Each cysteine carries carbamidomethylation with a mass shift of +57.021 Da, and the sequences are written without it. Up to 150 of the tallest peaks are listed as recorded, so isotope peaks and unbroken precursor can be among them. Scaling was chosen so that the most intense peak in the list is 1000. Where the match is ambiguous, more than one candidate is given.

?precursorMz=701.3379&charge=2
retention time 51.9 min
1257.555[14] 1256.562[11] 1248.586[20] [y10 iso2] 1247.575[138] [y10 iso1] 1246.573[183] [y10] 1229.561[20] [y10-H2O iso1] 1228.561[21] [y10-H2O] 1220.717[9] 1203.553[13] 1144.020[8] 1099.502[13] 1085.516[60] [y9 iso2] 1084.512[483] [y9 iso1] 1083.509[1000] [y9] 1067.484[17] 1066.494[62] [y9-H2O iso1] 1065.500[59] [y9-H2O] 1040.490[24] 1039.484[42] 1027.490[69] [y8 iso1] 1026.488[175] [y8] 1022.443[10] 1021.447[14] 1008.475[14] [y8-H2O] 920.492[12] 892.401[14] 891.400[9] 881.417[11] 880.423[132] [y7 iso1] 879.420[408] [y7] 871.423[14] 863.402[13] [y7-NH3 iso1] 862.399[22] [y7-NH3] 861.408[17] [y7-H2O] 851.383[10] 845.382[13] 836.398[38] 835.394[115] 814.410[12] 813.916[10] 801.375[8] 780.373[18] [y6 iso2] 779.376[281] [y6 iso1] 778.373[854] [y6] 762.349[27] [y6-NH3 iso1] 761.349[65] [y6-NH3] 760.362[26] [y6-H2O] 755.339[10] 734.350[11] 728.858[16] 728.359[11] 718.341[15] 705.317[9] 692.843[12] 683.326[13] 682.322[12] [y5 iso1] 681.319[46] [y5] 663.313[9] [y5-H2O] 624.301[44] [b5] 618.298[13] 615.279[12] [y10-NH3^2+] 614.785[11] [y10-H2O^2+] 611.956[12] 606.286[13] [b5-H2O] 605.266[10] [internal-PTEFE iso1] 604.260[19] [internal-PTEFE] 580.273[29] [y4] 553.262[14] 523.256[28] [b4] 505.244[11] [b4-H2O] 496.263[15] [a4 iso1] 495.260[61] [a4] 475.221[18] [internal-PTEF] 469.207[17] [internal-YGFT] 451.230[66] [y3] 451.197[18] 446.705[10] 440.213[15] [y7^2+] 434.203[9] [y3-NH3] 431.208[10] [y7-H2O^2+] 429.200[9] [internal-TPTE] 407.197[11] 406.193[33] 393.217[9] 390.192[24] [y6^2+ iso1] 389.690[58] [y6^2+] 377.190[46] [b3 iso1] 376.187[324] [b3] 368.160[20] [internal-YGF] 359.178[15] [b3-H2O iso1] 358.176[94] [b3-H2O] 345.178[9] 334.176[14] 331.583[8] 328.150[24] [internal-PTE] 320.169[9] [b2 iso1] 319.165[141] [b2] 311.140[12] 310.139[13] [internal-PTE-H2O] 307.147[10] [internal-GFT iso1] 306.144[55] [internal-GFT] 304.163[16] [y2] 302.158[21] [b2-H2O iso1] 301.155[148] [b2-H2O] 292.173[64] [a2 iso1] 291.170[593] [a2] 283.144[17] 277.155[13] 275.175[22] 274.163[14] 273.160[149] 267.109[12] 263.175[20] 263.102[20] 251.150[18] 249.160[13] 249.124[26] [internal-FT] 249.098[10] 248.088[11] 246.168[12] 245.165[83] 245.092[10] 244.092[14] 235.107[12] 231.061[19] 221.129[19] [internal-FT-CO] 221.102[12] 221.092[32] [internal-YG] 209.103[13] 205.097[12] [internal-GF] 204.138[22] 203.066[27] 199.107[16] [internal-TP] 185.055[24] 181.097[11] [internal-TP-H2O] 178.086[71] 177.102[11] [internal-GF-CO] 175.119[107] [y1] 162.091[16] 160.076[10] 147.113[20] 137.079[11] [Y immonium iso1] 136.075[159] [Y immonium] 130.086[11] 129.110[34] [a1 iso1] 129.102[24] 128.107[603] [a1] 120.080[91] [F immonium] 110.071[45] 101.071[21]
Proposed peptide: (ac)-LYGFTPTEFER (prob. 0.60)
Measured neutral mass: 1400.661 Da

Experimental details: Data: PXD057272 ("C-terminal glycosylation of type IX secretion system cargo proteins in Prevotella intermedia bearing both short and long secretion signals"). Taxon: Prevotella intermedia ATCC 25611 = DSM 20706. Recorded for this sample: strain: ATCC 25611; medium: brain-heart infusion and tryptic soy broth with hemin, vitamin K and cysteine; time: 24 h growth. Proteolytic enzyme: trypsin. Which instrument? Orbitrap Fusion Lumos.